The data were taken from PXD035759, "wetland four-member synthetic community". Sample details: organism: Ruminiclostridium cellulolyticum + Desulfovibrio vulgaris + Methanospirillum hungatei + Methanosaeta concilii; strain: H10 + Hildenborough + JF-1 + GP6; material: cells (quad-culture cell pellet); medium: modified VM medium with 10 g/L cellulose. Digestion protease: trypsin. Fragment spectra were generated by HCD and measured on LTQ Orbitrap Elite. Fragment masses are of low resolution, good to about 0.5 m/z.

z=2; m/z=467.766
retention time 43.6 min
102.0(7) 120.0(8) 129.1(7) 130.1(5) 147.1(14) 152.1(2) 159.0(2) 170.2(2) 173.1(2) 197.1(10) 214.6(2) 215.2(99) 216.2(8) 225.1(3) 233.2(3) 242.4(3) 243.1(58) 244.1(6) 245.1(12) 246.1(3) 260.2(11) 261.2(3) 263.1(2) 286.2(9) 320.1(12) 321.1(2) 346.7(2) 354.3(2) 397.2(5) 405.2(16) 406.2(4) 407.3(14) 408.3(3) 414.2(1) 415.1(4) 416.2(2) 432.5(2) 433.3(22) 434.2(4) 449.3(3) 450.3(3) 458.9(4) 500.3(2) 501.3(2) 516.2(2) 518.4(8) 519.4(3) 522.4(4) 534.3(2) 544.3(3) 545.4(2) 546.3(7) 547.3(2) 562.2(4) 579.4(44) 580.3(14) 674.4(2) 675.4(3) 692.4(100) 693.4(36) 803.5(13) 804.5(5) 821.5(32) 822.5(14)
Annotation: y6 at 692.4; a2 at 215.2; b2 at 243.1; y5 at 579.4; y6 isotope at 693.4; y7 at 821.5; y5 isotope at 580.3; y7 isotope at 822.5; y1 at 147.1; y3 at 407.3; y7-H2O at 803.5; y2 at 260.2; immonium F at 120.0; y1-H2O at 129.1; prec-H2O^2 at 458.9; y4 at 522.4; b2-H2O at 225.1; y3 isotope at 408.3; y6-H2O at 674.4
Sequences that fit:
  LEIGDFIK [99%]
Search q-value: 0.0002
Protein: Large ribosomal subunit protein bL19 (rplS, B8I7T6)
Residues: 19-26
Observed mass: 933.517 Da
Order not fixed by the main ion series: none